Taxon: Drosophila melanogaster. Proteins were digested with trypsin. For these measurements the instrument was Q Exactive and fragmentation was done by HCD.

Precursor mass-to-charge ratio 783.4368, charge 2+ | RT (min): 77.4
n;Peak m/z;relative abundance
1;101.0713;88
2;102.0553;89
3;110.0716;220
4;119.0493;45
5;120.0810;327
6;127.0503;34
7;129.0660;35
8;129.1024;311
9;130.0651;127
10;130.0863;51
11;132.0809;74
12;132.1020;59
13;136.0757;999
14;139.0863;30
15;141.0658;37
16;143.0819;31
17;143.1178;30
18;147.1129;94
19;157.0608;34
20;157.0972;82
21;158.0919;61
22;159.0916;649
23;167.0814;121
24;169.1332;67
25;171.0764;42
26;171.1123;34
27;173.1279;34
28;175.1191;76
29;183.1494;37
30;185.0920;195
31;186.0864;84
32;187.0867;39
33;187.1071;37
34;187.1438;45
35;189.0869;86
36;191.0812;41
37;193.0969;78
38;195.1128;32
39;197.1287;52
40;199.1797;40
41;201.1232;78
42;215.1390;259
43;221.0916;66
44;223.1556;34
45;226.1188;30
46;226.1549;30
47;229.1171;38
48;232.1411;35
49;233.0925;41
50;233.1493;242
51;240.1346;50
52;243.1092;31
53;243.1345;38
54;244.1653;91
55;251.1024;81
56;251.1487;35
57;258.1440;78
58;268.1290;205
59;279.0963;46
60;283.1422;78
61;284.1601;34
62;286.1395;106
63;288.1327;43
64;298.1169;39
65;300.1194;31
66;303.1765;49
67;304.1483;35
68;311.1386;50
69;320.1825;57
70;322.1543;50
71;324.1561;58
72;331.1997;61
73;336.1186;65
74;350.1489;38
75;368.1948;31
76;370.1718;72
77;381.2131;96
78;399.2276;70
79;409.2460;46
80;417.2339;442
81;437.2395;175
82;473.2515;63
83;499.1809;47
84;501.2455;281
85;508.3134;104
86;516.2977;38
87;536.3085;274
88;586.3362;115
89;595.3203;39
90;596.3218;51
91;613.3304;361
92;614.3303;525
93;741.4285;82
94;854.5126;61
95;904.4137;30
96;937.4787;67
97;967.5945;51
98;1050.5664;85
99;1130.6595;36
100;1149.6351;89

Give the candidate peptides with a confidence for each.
{"SYLHLPPEIVPSTL": 0.90}

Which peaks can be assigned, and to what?
102.0553 (E immonium), 110.0716 (H immonium), 132.1020 (y1), 136.0757 (Y immonium), 215.1390 (y2-H2O), 233.0925 (b2-H2O), 233.1493 (y2), 251.1024 (b2), 268.1290 (internal PST-H2O), 284.1601 (internal VPS), 286.1395 (internal PST), 320.1825 (y3), 324.1561 (internal PPE), 399.2276 (y4-H2O), 417.2339 (y4), 437.2395 (internal LPPE), 473.2515 (a4), 501.2455 (b4), 516.2977 (y5), 536.3085 (internal PPEIV), 586.3362 (a5), 596.3218 (b5-H2O), 614.3303 (b5), 937.4787 (b8), 1050.5664 (b9), 1149.6351 (b10)

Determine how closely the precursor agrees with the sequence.
Taking 783.4323 as the calculated m/z, the error equals +5.7 ppm.

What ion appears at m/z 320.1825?
m/z: 320.1825 | Ion: y3 | Description: the last 3 residues (STL), charge 1+

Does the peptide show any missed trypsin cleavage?
No, none.

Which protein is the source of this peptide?
Small ribosomal subunit protein eS10B (RpS10b, Q9VWG3), residues 79 to 92; number of other genes with the same peptide: 2.